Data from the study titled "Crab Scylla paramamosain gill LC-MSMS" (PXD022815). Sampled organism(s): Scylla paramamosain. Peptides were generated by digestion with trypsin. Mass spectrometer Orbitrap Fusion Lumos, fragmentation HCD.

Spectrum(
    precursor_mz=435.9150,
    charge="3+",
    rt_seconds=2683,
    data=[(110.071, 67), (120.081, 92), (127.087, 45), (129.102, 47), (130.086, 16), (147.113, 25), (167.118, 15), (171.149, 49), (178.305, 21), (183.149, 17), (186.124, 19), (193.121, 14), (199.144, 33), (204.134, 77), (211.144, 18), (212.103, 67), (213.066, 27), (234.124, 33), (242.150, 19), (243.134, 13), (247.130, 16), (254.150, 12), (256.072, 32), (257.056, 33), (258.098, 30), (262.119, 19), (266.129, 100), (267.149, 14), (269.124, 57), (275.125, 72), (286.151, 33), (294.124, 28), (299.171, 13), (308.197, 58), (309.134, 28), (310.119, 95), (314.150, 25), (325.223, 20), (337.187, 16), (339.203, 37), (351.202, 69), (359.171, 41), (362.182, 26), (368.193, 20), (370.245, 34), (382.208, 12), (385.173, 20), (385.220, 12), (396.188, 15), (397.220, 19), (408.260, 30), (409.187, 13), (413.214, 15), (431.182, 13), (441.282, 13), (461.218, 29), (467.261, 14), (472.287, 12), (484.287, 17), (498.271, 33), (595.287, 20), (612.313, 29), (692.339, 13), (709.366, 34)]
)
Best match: VVK(+43.01)NLPNFFGK (70%); or (+43.01)-VVKNLPNFFGK (15%)
Peak labels (first sequence): y1+ at 147.113, y2+ at 204.134, y3+ at 351.202, y4+ at 498.271, y5+ at 612.313, y6+ at 709.366, b2+ at 199.144, b3+ at 370.245, b4+ at 484.287, y1-H2O+ at 129.102, y1-NH3+ at 130.086, y2-H2O+ at 186.124, y5-NH3+ at 595.287, y6-NH3+ at 692.339, b4-NH3+ at 467.261, b6-NH3++ at 339.203, a2+ at 171.149, internal-PNF at 359.171, internal-VK(+43.01)N at 385.220, internal-NFF at 409.187, imm. F at 120.081